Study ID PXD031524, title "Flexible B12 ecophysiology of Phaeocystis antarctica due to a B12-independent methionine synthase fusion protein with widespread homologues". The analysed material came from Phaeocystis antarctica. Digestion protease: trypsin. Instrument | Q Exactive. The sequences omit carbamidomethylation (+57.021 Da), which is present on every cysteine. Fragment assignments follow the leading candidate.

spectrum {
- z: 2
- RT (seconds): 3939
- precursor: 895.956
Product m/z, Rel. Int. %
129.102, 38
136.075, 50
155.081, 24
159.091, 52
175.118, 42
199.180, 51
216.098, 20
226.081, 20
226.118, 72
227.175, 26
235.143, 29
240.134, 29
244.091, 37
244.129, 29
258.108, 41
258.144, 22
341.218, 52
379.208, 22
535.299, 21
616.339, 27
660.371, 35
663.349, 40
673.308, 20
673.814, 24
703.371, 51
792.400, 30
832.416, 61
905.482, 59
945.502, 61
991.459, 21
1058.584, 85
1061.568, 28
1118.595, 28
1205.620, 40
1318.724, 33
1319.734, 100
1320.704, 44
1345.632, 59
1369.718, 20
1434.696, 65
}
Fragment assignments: 175.12: y1 +R; 379.21: y3 +FG; 535.30: y5 +GV; 663.35: y7 +GA; 792.40: y8 +E; 905.48: y9 +I; 1061.57: y11 +GV; 1118.60: y12 +G; 1205.62: y13 +S; 1434.70: y15 +ND; 244.13: b3 +ATA; 673.31: b7; 155.08: b2-H2O; 226.12: b3-H2O; 258.11: internal EGA
Peptide call: ATAINDSGGVIEGAGVFGR
P(correct): 0.99
Alternatives: none
PTMs: none
Formula: C76H123N23O27
Backbone bonds with an ion: 11 of 18
Protein match: Uncharacterized protein (PANT1444_LOCUS11678, A0A7S0EQ26)
Protein positions: 108-126
Organism: Phaeocystis antarctica
Observed mass: 1789.897 Da
Residues the ladder does not order: A1-A3, N5-D6, G9-V10, G13-A14, G15-V16, F17-G18